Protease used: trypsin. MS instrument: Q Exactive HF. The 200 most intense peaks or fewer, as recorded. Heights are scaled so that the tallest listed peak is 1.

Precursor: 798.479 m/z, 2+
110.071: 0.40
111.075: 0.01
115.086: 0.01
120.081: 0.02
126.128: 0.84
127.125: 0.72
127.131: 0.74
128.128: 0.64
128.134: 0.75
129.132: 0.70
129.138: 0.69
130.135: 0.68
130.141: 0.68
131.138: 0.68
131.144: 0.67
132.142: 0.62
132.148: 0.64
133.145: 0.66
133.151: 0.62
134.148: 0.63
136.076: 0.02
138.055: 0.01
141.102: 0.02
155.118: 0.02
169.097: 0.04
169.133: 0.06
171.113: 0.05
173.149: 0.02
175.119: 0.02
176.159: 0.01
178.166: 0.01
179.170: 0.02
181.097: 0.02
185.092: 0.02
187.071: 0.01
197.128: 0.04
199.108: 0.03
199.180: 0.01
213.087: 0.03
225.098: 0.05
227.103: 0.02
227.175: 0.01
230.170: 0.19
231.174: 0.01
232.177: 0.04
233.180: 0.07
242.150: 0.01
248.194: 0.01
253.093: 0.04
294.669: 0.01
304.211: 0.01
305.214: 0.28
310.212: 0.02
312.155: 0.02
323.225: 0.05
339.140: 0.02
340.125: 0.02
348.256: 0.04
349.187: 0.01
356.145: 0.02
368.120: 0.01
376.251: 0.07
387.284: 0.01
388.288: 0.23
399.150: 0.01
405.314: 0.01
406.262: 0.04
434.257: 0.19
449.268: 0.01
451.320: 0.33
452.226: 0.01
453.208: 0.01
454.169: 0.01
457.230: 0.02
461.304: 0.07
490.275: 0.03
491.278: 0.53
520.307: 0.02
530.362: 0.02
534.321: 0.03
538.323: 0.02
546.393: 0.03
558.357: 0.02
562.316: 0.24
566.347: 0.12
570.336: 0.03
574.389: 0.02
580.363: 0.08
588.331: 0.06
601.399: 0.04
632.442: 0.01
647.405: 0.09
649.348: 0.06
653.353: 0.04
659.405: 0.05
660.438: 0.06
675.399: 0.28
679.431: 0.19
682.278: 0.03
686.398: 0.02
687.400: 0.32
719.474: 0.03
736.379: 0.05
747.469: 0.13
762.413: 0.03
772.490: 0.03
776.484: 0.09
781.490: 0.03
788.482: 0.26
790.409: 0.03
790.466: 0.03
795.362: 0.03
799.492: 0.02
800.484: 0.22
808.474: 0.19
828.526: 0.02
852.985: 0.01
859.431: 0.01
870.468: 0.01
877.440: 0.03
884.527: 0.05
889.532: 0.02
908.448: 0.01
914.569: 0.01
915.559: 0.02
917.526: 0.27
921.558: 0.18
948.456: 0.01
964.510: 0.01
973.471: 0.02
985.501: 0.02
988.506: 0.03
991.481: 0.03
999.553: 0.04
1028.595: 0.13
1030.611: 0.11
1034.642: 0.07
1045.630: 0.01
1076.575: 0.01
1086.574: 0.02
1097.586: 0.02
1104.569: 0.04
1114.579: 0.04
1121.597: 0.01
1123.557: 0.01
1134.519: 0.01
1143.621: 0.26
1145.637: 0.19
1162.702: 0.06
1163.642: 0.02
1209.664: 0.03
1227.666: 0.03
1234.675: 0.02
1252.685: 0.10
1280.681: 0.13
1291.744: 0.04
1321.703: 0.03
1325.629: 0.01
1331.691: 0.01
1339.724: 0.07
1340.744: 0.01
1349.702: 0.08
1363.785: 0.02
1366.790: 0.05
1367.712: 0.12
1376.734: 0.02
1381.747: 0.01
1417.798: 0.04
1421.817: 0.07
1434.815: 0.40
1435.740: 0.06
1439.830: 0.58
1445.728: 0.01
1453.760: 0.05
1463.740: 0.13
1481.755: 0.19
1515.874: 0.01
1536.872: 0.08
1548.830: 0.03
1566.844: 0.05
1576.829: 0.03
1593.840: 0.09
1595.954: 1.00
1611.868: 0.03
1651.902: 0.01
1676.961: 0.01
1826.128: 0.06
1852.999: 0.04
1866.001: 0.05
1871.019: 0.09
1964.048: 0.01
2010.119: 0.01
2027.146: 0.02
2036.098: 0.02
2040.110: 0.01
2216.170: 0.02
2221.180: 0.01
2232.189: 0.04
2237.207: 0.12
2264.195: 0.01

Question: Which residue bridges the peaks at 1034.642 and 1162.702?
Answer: The interval measures 128.060 and matches glutamine (Q), residue mass 128.059.

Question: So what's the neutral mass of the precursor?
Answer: 1594.943 Da, the result of (m/z minus 1.00728) times 2.

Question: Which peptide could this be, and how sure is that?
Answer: {"[TMTpro]-EQIIELDK[TMTpro]": 0.99}

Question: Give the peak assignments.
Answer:
- 126.128: tag reporter
- 127.125: tag reporter
- 127.131: tag reporter
- 128.128: tag reporter
- 128.134: tag reporter
- 129.132: tag reporter
- 129.138: tag reporter
- 130.135: tag reporter
- 130.141: tag reporter
- 131.138: tag reporter
- 131.144: tag reporter
- 132.142: tag reporter
- 132.148: tag reporter
- 133.145: tag reporter
- 133.151: tag reporter
- 134.148: tag reporter
- 305.214: intact tag
- 406.262: a1
- 434.257: b1
- 451.320: y1
- 534.321: a2
- 562.316: b2
- 566.347: y2
- 647.405: a3
- 675.399: b3
- 679.431: y3
- 788.482: b4
- 790.466: y4-H2O
- 808.474: y4
- 889.532: a5
- 917.526: b5
- 921.558: y5
- 1030.611: b6
- 1034.642: y6
- 1145.637: b7
- 1162.702: y7
- 1595.954: precursor

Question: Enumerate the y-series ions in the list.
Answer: y1, y2, y3, y4, y5, y6 and y7.